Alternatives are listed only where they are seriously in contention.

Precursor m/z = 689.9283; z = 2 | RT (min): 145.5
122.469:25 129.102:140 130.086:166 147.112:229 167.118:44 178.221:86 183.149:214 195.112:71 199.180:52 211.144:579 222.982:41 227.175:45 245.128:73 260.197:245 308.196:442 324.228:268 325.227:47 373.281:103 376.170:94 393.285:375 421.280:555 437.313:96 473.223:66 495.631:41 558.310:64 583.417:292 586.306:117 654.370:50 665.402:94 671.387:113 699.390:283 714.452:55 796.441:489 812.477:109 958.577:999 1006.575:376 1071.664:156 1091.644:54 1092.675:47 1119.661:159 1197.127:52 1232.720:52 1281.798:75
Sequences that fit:
1. PPLIPFMPLLIK (prob. 0.99)
Bonds covered: 9 of 11; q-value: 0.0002; Protein match: Rap guanine nucleotide exchange factor 4 (RAPGEF4, Q8WZA2); Species: Homo sapiens; Order taken from the database: P5-F6, P8-L9
Fragment annotation: 129.102 = y1-H2O+; 130.086 = y1-NH3+; 147.112 = y1+; 167.118 = a2+; 183.149 = int PL-CO; 195.112 = b2+; 199.180 = int LI-CO; 211.144 = int PL; 227.175 = int LI; 245.128 = int PF; 260.197 = y2+; 308.196 = b3+; 324.228 = int PLI; 373.281 = y3+; 376.170 = int PFM; 393.285 = a4+; 421.280 = b4+; 437.313 = int PLLI; 473.223 = int PFMP; 583.417 = y5+; 586.306 = int PFMPL; 665.402 = b6+; 699.390 = int PLIPFM; 714.452 = y6+; 796.441 = b7+; 958.577 = y8+; 1006.575 = b9+; 1071.664 = y9+; 1119.661 = b10+; 1281.798 = y11+

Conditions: The biological source of the sample is Homo sapiens. Sample conditions: material: retinal pigment epithelium, organelle-enriched fraction; clinical group: early AMD (Minnesota Grading System stage 2). The protein sample was treated with trypsin for digestion. Measured on Orbitrap Fusion Lumos.